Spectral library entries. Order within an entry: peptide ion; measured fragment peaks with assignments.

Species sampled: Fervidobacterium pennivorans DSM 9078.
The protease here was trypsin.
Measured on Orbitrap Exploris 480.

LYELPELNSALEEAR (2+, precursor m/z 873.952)
120.0808=0.09 129.1022=0.33 136.0756=0.21(immonium Y) 147.1123=0.04
159.0914=0.03 175.1188=0.09(y1) 197.1286=0.04 199.1074=0.04(int. PE-CO)
215.1392=0.05(int. EL-CO) 216.1351=0.04 226.5604=0.10 227.1027=0.08(int. PE)
230.1126=0.03 231.1485=0.04 232.1180=0.04 243.1340=0.03(int. EL)
246.1564=0.06(y2) 249.1597=0.40(a2) 277.1545=0.42(b2) 284.1243=0.03
293.1128=0.09(int. YE) 340.1870=0.04(int. ELP) 348.1533=0.03 389.2560=0.03
406.1971=0.38(b3) 439.2163=0.04 460.2399=0.07 474.2759=0.03
492.2819=0.04 607.3049=0.03 614.8112=0.11(y11 2+) 617.3281=0.03(y5)
621.3248=0.04 688.3694=0.04 712.4438=0.03 754.4071=0.04
755.4054=0.06 768.3903=0.03 775.3939=0.08(y7) 845.4855=0.03
846.4930=0.04 875.7692=0.06 889.4350=0.15(y8) 901.4802=0.03
920.4109=0.04 949.5103=0.03 950.5250=0.05 981.5345=0.32
1002.5217=0.13(y9) 1021.5707=0.03 1022.5692=0.04 1077.5957=0.06
1128.6034=0.10 1131.5609=0.07(y10) 1211.5864=0.05(y11-NH3) 1220.5454=0.04
1225.5950=0.03 1228.6161=1.00(y11) 1234.7217=0.04 1257.6429=0.08
1341.7052=0.07(y12) 1360.7135=0.08 1420.7145=0.10 1470.7517=0.06(y13)
Confidence: 0.99

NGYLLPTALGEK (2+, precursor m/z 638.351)
120.0807=0.74 129.1021=0.96(y1-H2O) 130.0864=0.11(y1-NH3) 136.0755=1.00(immonium Y)
144.0765=0.11(a2) 147.1125=0.20(y1) 157.1335=0.10 169.1342=0.08
171.1130=0.08 172.0715=0.29(b2) 173.1279=0.15 175.1190=0.28
180.1015=0.16 185.1646=0.61 187.1442=0.24 197.1291=0.08
199.1807=0.09 201.1231=0.20 207.1129=0.08 213.1596=0.34
215.1384=0.14 226.1187=0.16 226.5365=0.13 226.5685=0.14
233.1650=0.10 237.1228=0.14 240.1337=0.08 261.1259=0.08
265.1176=0.13 270.1455=0.10(int. PTA) 296.1971=0.09 314.2078=0.09
318.1085=0.08(b3-NH3) 319.1696=0.09 333.1760=0.09(y3) 335.1346=0.70(b3)
383.2299=0.08(int. LPTA) 394.1583=0.11 431.1877=0.08(b4-NH3) 446.2630=0.10(y4)
448.2193=0.09(b4) 517.3000=0.08(y5) 546.3478=0.09 618.3408=0.10(y6)
702.3719=0.08 715.3983=1.00(y7) 729.3851=0.24 731.4006=0.23
732.4095=0.28 828.4827=0.32(y8) 846.4312=0.24 847.4319=0.40
857.4771=0.08 904.5273=0.15 914.4895=0.09 941.5662=0.30(y9)
960.5173=0.23 993.5404=0.07 1013.5516=0.09 1051.5930=0.10
1060.5649=0.16 1061.5640=0.61 1063.5847=0.09 1160.6185=0.08
Confidence: 0.99